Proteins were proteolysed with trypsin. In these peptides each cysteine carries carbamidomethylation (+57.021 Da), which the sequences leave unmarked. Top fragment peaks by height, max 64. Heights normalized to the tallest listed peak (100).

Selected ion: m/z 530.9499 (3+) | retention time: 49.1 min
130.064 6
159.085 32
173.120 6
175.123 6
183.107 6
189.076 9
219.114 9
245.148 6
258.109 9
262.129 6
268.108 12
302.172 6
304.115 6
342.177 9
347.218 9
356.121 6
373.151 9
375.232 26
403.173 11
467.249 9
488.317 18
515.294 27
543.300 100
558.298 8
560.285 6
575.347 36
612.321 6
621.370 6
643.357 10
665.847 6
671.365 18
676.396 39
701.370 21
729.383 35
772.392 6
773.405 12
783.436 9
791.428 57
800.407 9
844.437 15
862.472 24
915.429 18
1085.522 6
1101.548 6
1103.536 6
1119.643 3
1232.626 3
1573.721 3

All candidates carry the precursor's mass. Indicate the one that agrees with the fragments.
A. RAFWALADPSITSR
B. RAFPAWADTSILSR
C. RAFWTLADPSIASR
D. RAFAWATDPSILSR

B fits best.

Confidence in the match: 0.99
Labelled peaks:
175.12	y1+
219.11	internal AF
302.17	internal TSI
304.12	internal DTS
347.22	a3+
373.15	internal WAD
375.23	y3+
488.32	y4+
543.30	b5+
560.29	y10++
575.35	y5+
676.40	y6+
729.38	b6+
773.41	y7-H2O+
791.43	y7+
800.41	b7+
844.44	y8-H2O+
862.47	y8+
915.43	b8+
1085.52	b10-H2O+
1101.55	y10-H2O+
1103.54	b10+